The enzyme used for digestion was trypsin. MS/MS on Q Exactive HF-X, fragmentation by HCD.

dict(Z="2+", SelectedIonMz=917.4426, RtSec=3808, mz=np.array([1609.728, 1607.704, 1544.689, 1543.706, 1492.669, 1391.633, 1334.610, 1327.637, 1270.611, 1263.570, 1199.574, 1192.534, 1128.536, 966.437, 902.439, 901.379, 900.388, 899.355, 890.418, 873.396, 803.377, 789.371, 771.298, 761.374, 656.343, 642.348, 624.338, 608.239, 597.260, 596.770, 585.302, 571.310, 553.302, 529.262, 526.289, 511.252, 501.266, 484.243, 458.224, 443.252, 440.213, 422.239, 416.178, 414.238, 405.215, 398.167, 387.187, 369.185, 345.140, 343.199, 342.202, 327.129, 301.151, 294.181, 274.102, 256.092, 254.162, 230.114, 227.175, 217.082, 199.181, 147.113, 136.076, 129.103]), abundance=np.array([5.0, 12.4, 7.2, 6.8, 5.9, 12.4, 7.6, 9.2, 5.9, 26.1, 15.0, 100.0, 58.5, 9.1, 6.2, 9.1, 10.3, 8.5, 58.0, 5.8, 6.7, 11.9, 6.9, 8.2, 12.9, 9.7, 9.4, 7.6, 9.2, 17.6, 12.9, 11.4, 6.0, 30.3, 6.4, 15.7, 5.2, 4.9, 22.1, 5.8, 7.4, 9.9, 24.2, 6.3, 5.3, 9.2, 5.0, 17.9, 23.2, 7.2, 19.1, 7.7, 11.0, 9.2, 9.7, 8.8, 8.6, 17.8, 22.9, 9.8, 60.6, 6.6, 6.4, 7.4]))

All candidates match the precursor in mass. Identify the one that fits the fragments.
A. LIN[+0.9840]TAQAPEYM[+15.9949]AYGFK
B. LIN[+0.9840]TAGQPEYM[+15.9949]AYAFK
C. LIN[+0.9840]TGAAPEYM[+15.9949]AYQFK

Choose C, LIN[+0.9840]TGAAPEYM[+15.9949]AYQFK. Matched b and y ions by option: 12 for A, 10 for B and 19 for C.

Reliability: 0.99
Marked peaks: [(129.10, "y1-18"), (136.08, "immonium Y"), (147.11, "y1"), (199.18, "a2"), (217.08, "internal N[+0.9840]T"), (227.18, "b2"), (230.11, "internal TGA"), (256.09, "internal N[+0.9840]TG-18"), (274.10, "internal N[+0.9840]TG"), (294.18, "y2"), (301.15, "internal TGAA"), (342.20, "b3"), (345.14, "internal N[+0.9840]TGA"), (387.19, "internal IN[+0.9840]TG"), (405.22, "y3-17"), (422.24, "y3"), (443.25, "b4"), (553.30, "b6-18"), (571.31, "b6"), (585.30, "y4"), (596.77, "y9^2"), (608.24, "internal PEYM[+15.9949]A"), (624.34, "b7-18"), (642.35, "b7"), (656.34, "y5"), (771.30, "internal PEYM[+15.9949]AY"), (803.38, "y6"), (902.44, "y7-64"), (966.44, "y7"), (1128.54, "y9-64"), (1192.53, "y9"), (1199.57, "y10-64"), (1263.57, "y10"), (1270.61, "y11-64"), (1327.64, "y12-64"), (1334.61, "y11"), (1391.63, "y12"), (1492.67, "y13"), (1543.71, "y14-64"), (1607.70, "y14")]